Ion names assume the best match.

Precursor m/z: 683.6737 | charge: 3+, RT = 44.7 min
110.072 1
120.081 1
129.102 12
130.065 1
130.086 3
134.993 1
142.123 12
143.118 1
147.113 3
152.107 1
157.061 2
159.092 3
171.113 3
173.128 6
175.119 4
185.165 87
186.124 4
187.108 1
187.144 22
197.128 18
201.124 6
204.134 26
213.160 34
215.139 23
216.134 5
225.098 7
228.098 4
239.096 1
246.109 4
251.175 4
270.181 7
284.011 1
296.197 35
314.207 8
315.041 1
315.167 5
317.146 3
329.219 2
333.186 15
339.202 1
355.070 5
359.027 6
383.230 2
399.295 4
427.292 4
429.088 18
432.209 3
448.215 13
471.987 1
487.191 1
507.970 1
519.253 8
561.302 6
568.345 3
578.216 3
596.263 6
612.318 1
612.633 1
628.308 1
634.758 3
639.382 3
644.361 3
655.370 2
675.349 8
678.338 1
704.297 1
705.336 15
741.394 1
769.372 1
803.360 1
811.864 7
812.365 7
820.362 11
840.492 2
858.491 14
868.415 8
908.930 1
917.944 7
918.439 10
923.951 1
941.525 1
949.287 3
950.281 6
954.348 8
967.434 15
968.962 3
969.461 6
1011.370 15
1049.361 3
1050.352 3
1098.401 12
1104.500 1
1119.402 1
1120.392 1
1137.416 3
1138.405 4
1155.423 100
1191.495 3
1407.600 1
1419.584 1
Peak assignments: imm. H (110.07), imm. F (120.08), y1-H2O (129.10), y1-NH3 (130.09), y1 (147.11), imm. W (159.09), y2-H2O (186.12), y2-NH3 (187.11), a2 (187.14), b2-H2O (197.13), y2 (204.13), b2 (215.14), b3-H2O (296.20), b3 (314.21), y3-H2O (315.17), internal ISK (329.22), a4 (399.30), b4 (427.29), internal SKTD (432.21), internal DSHF (487.19), y4 (519.25), y9^2 (596.26), y11^2 (704.30), y5 (705.34), y13-NH3^2 (803.36), y13^2 (811.86), y13^2 isotope (812.37), y6 (820.36), b8-H2O (840.49), b8 (858.49), y14^2 (868.42), y15-H2O^2 (908.93), y15^2 (917.94), y15^2 isotope (918.44), y7 (967.43), y8 (1104.50), y11 (1407.60)
Candidate peptides:
  ITVISKTDSHFDWWEGK, 99%
Theoretical neutral mass: 2048.0003 Da
Mass error: -0.5 ppm
Intensity explained: 39%
Protein match: SH3 domain-containing YSC84-like protein 1 (SH3YL1, Q96HL8)
Position in protein: 310-326
Species: Homo sapiens
Measured neutral mass: 2047.999 Da

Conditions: In terms of species, the sample is from Homo sapiens. Digestion protease: trypsin. Fragmentation by HCD.